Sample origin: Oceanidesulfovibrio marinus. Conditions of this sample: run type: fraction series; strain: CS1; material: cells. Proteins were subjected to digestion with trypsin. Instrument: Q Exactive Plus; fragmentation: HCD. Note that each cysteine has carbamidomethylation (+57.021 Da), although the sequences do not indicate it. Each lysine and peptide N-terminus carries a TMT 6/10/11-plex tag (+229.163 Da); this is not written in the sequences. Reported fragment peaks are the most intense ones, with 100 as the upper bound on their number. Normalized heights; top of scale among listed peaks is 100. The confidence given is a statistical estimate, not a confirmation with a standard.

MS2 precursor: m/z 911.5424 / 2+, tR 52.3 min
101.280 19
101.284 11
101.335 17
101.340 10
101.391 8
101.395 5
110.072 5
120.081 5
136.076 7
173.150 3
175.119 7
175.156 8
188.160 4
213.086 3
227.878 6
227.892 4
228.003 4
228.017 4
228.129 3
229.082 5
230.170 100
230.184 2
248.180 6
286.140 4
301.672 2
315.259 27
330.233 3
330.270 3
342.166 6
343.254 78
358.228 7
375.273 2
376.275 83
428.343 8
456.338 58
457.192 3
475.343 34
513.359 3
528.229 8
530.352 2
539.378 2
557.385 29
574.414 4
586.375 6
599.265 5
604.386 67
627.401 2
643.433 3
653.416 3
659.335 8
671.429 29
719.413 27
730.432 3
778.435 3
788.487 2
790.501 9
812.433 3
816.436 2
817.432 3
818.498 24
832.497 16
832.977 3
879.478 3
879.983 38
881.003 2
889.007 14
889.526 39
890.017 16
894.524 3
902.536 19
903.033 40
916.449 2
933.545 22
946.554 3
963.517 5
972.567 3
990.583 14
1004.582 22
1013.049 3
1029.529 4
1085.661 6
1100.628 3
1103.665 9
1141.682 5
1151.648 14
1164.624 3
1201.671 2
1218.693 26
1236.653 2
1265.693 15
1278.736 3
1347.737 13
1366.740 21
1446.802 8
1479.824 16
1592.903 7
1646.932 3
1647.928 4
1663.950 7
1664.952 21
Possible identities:
1. LLTNFATIDEVK (0.99)
Chemical formula: C78[13C]8H142N16[15N]2O24; Cleavages seen: 11 of 11; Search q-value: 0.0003; Peptide ends: one end was not made by the enzyme; Stretches of unproven order: none
Annotation: 230.17 is tag ion, 376.28 is y1, 343.25 is b1, 604.39 is y3, 456.34 is b2, 903.03 is precursor-NH3(2+), 889.53 is b6, 475.34 is y2, 671.43 is b4, 557.39 is b3, 719.41 is y4, 315.26 is a1, 1218.69 is b9, 818.50 is b5, 933.55 is y6, 1004.58 is y7, 1366.74 is y10, 902.54 is precursor-H2O(2+), 832.50 is y5, 1479.82 is y11, 1265.69 is y9, 990.58 is b7, 1151.65 is y8, 1347.74 is b10, 790.50 is a5, 1103.67 is b8, 428.34 is a2, 1446.80 is b11, 1085.66 is b8-H2O, 586.38 is y3-H2O, 120.08 is imm F, 972.57 is b7-H2O, 643.43 is a4, 653.42 is b4-H2O, 1201.67 is b9-NH3, 539.38 is b3-H2O